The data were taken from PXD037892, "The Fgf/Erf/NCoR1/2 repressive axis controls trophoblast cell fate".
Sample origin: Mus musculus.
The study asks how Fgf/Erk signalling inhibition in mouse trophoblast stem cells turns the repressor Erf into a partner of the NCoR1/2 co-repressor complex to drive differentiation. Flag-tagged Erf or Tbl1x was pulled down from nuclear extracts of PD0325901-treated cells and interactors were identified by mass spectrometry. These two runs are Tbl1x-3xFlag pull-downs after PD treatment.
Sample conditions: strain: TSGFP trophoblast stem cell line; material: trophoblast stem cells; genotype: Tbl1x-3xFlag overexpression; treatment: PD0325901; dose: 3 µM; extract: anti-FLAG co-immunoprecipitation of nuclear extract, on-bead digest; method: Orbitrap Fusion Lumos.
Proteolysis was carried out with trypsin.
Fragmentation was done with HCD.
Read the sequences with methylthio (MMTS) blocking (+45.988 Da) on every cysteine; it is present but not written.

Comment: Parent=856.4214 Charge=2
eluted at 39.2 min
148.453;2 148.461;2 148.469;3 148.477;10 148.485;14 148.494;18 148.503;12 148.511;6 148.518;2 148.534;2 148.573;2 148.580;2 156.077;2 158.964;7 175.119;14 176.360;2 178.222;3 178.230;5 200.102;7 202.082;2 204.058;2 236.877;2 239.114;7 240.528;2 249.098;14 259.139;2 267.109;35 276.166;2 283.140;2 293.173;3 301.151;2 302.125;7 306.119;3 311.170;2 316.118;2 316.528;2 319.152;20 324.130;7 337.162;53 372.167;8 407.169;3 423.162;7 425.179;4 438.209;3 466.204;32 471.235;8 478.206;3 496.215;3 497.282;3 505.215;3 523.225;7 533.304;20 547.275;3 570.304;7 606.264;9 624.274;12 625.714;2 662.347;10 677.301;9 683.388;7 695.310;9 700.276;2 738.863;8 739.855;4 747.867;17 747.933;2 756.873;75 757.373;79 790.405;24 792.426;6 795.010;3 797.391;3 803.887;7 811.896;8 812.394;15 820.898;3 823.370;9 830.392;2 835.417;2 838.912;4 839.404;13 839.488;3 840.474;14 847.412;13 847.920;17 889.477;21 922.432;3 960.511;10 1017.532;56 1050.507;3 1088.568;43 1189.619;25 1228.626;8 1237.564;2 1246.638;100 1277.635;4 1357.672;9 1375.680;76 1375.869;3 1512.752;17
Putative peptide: AQHEGTAGAVQEGSITR, probability 0.99
Modified residues: none; Elemental formula: C69H114N24O27; Share of listed intensity explained: 78%; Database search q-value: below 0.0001; Organism: Mus musculus; Precursor neutral mass: 1710.828 Da; Residues the ladder does not order: G13-I15
Ions assigned: y1 (175.119), b2 (200.102), internal HE-CO (239.114), internal HE-H2O (249.098), y2-NH3 (259.139), internal HE (267.109), y2 (276.166), internal TAGA (301.151), internal HEG-H2O (306.119), b3-H2O (319.152), internal HEG (324.130), b3 (337.162), internal HEGT (425.179), a4 (438.209), b4 (466.204), b5-H2O (505.215), b5 (523.225), y5 (533.304), b6-H2O (606.264), b6 (624.274), y6 (662.347), b7-H2O (677.301), b7 (695.310), y15-H2O(2+) (747.867), y15(2+) (756.873), y15(2+) 13C (757.373), y7 (790.405), y16-H2O(2+) (811.896), y16-NH3(2+) (812.394), y16(2+) (820.898), b9 (823.370), p-H2O(2+) (847.412), p-H2O(2+) 13C (847.920), y8 (889.477), b10 (922.432), y9 (960.511), y10 (1017.532), y11 (1088.568), y12 (1189.619), y13-H2O (1228.626), y13 (1246.638), y14-H2O (1357.672), y14 (1375.680), y15 (1512.752)